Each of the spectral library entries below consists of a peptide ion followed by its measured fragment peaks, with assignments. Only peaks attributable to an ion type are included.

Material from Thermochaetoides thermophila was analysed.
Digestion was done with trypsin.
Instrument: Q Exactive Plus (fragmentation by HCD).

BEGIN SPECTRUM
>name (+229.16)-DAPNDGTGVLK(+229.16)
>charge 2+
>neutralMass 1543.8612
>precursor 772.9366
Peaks
230.170 [351] <whole tag>
345.196 [514] <b1>
376.275 [349] <y1>
388.238 [236] <a2>
416.233 [485] <b2>
489.358 [247] <y2>
513.285 [25] <b3>
565.324 [64] <y9++>
588.424 [46] <y3>
600.841 [21] <y10++>
601.339 [29] <y10++ M+1>
627.329 [63] <b4>
645.449 [171] <y4>
742.356 [954] <b5>
746.497 [78] <y5>
763.932 [266] <precursor-H2O++>
764.429 [313] <precursor-NH3++>
785.506 [32] <y6-H2O>
799.378 [52] <b6>
803.517 [1000] <y6>
872.430 [30] <a7>
900.424 [72] <b7>
918.545 [111] <y7>
957.441 [125] <b8>
1015.562 [25] <y8-NH3>
1028.521 [78] <a9>
1032.591 [72] <y8>
1056.515 [209] <b9>
1111.626 [34] <y9-H2O>
1129.639 [623] <y9>
1169.598 [169] <b10>
1182.674 [21] <y10-H2O>
1200.676 [272] <y10>
END SPECTRUM
Assignment confidence: firm

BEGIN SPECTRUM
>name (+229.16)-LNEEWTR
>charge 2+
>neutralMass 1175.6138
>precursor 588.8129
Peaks
112.087 [52] <R-NH3 immonium>
158.092 [123] <y1-NH3>
159.091 [298] <W immonium>
175.119 [554] <y1>
230.170 [407] <whole tag>
244.092 [27] <int. NE>
259.139 [199] <y2-NH3>
276.166 [63] <y2>
288.134 [28] <int. WT>
315.258 [107] <a1>
343.253 [165] <b1>
373.134 [40] <int. NEE>
445.218 [82] <y3-NH3>
457.296 [109] <b2>
462.245 [346] <y3>
558.343 [93] <a3>
579.808 [160] <precursor-H2O++>
580.304 [211] <precursor-NH3++>
586.339 [384] <b3>
591.287 [253] <y4>
687.386 [174] <a4>
715.381 [1000] <b4>
720.328 [69] <y5>
817.346 [69] <y6-NH3>
834.373 [299] <y6>
873.460 [188] <a5>
901.461 [350] <b5>
974.512 [44] <a6>
984.501 [40] <b6-H2O>
1002.499 [176] <b6>
END SPECTRUM
Assignment confidence: firm

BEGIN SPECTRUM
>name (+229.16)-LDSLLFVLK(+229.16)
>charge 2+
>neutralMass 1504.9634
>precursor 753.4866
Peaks
120.080 [189] <F immonium>
230.169 [948] <whole tag>
315.258 [194] <a1>
343.253 [334] <b1>
376.274 [965] <y1>
458.280 [916] <b2>
489.358 [745] <y2>
517.317 [65] <a3>
545.312 [408] <b3>
588.427 [544] <y3>
630.402 [232] <a4>
640.385 [49] <b4-H2O>
658.396 [719] <b4>
735.495 [801] <y4>
743.486 [119] <a5>
744.481 [309] <precursor-H2O++>
771.480 [1000] <b5>
848.578 [577] <y5>
890.551 [136] <a6>
918.548 [969] <b6>
961.665 [169] <y6>
989.617 [78] <a7>
1017.616 [865] <b7>
1048.694 [796] <y7>
1130.700 [449] <b8>
1163.721 [487] <y8>
END SPECTRUM
Assignment confidence: firm